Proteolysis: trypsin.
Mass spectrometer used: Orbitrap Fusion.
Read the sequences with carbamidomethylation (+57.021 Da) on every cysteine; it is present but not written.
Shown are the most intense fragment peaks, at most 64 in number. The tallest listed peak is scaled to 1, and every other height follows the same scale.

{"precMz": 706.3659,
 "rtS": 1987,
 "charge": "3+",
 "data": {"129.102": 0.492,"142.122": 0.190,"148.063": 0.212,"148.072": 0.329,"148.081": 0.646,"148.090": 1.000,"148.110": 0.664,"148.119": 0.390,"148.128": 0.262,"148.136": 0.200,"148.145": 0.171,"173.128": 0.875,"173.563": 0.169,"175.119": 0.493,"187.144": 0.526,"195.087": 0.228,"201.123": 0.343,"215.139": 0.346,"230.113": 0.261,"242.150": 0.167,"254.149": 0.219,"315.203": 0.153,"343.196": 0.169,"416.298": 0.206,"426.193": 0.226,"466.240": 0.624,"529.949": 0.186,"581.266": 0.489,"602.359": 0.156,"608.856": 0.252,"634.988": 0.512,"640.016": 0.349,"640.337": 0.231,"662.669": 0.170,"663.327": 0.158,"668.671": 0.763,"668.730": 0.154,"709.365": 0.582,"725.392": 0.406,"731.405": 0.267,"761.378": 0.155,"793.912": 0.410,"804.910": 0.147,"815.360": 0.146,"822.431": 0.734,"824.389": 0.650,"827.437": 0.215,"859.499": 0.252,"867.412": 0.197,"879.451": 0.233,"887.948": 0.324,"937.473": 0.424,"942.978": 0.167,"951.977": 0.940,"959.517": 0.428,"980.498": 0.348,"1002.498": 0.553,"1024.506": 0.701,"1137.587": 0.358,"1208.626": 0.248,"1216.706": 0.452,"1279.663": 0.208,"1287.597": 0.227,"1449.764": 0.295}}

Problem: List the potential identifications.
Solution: ITGAMGHGLAALSLDKDYQR
Confidence in the match: near certain, 99%
Runners-up: none

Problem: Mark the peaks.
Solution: 173.128: int LS-CO, 175.119: y1, 187.144: a2, 195.087: int GH, 201.123: int LS, 215.139: b2, 230.113: int TGA, 242.150: int GLA, 254.149: b3-H2O, 315.203: a4, 343.196: b4, 466.240: y3, 581.266: y4, 634.988: y18 3+, 640.337: y11 2+, 668.671: y19 3+, 709.365: y5, 725.392: y13 2+, 793.912: y14 2+, 822.431: y15 2+, 824.389: y6, 887.948: y16 2+, 937.473: y7, 942.978: y18-H2O 2+, 951.977: y18 2+, 980.498: b11, 1002.498: y19 2+, 1024.506: y8, 1137.587: y9, 1208.626: y10, 1279.663: y11, 1449.764: y13